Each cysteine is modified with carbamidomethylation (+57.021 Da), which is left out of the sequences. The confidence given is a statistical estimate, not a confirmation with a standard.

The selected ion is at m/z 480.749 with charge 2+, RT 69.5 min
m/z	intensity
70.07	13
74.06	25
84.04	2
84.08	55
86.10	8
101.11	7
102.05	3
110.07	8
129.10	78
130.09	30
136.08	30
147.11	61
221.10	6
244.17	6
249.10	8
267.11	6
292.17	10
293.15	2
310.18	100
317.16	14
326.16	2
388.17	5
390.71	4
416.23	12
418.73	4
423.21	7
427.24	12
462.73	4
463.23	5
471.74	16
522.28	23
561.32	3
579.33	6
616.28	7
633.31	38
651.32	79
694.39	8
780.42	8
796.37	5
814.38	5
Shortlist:
1. EHRIDYK [95%]
Modifications: none
Formula: C42H65N13O13
Explained intensity: 85%
Bonds covered: 5 of 6
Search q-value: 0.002
Protein: Threonine--tRNA ligase (thrS, P56071)
Location: 422-428
Measured neutral mass: 959.483 Da
Assignments: 310.18 -> y2 | 651.32 -> b5 | 129.10 -> y1-18 | 147.11 -> y1 | 84.08 -> imm. K-17 | 633.31 -> b5-18 | 136.08 -> imm. Y | 130.09 -> y1-17 | 522.28 -> HRID internal | 471.74 -> prec-18^2 | 317.16 -> b5-18^2 | 416.23 -> y6^2 | 292.17 -> y2-18 | 694.39 -> y5 | 86.10 -> imm. L/I | 110.07 -> imm. H | 249.10 -> b2-18 | 423.21 -> b3 | 101.11 -> imm. K | 267.11 -> b2 | 814.38 -> b6 | 796.37 -> b6-18 | 102.05 -> a1 | 84.04 -> imm. E-18 | 326.16 -> b5^2 | 293.15 -> y2-17

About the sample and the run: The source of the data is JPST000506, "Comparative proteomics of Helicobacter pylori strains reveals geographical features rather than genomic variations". Conditions of this sample: organism: Helicobacter pylori. Cleavage enzyme: trypsin.